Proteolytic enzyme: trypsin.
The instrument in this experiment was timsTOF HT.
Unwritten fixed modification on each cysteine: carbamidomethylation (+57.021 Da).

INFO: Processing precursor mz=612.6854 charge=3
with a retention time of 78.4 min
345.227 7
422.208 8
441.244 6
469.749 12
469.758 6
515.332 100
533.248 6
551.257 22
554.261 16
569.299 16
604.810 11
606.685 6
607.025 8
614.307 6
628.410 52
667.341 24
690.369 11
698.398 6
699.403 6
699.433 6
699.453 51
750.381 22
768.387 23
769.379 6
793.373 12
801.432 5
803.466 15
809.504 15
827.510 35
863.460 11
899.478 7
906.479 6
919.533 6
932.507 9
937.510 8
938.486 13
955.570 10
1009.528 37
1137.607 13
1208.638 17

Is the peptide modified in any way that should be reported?
No modifications to list.

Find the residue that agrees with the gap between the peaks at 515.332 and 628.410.
With a residue mass of 113.084, leucine or isoleucine (L/I) matches the gap of 113.078.

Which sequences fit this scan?
  TSHLDITLGAQAIGIVAR (0.99)

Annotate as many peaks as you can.
y3 345.227 | y5 515.332 | y6 628.410 | y7 699.453 | y8 827.510 | y10 955.570 | y14++ 699.403 | b5 554.261 | b6 667.341 | b7 768.387 | b8++ 441.244 | b9 938.486 | b9++ 469.749 | b10 1009.528 | b11 1137.607 | b11++ 569.299 | b12 1208.638 | b12++ 604.810 | b7-H2O 750.381 | b8-H2O 863.460 | precursor-H2O+++ 606.685 | precursor-H2O+++ isotope 607.025

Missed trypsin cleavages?
No.

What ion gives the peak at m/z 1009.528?
The signal at m/z 1009.528 corresponds to b10, namely the first 10 residues (TSHLDITLGA), charge 1+.